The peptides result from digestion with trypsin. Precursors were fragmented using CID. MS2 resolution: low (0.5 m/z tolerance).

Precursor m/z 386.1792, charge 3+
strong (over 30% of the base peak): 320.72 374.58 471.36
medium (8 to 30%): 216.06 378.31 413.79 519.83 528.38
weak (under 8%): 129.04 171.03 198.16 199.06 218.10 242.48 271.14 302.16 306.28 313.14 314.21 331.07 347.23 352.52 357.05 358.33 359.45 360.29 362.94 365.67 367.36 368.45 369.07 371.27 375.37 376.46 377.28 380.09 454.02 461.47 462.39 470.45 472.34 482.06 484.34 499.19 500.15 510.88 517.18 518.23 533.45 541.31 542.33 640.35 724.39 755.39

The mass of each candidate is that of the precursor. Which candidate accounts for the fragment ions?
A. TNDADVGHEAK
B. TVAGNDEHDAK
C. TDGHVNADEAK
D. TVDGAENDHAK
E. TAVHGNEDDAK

TNDADVGHEAK, labeled A. Series b and y, matched ions: 17 for A, 3 for B, 7 for C, 4 for D and 4 for E.

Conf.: firm, 99%
Matched peaks:
y9++: 471.36
y6++: 320.72
y10++: 528.38
y8++: 413.79
y7++: 378.31
b2: 216.06
b5: 517.18
y5: 541.31
y2: 218.10
b5-NH3: 500.15
b3: 331.07
y5++: 271.14
b2-NH3: 199.06
b5 iso1: 518.23
y5 iso1: 542.33